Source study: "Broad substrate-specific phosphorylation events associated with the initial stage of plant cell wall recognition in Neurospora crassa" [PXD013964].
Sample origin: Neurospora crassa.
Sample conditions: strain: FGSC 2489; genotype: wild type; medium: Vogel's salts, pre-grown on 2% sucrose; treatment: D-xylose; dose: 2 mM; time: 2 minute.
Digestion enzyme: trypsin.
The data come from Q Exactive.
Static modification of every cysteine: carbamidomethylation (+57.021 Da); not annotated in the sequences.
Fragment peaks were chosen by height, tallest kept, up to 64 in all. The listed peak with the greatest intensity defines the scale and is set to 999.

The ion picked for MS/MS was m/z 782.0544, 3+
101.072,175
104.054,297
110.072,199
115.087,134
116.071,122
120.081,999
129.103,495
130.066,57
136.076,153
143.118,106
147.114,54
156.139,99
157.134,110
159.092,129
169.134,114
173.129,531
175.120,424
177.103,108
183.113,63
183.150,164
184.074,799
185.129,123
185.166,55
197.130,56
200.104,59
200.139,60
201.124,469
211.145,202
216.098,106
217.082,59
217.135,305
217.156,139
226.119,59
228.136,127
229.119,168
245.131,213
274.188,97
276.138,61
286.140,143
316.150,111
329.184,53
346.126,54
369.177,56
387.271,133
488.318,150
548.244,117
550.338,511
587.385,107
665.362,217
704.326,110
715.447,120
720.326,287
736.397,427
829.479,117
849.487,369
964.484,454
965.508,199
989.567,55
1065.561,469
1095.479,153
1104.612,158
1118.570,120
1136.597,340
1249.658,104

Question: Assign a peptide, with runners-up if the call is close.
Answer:
- M[Oxidation]KESLDPFMLATDLADYLVR, probability 95%

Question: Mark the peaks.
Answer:
  104.054 immonium M
  120.081 immonium F
  136.076 immonium Y
  157.134 internal-LA-28
  173.129 internal-SL-28
  175.120 y1
  183.113 internal-SL-18
  185.129 internal-LA
  201.124 internal-SL
  217.082 internal-ES
  217.135 internal-PF-28
  229.119 internal-LD
  245.131 internal-PF
  274.188 y2
  276.138 b2
  316.150 internal-SLD
  387.271 y3
  548.244 b9^2
  550.338 y4
  665.362 y5
  720.326 b6
  736.397 y6
  849.487 y7
  1065.561 y9
  1095.479 b9
  1118.570 y10-18
  1136.597 y10
  1249.658 y11

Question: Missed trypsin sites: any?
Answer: Missed sites: 1, after K2.

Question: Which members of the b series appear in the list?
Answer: b2, b6 and b9.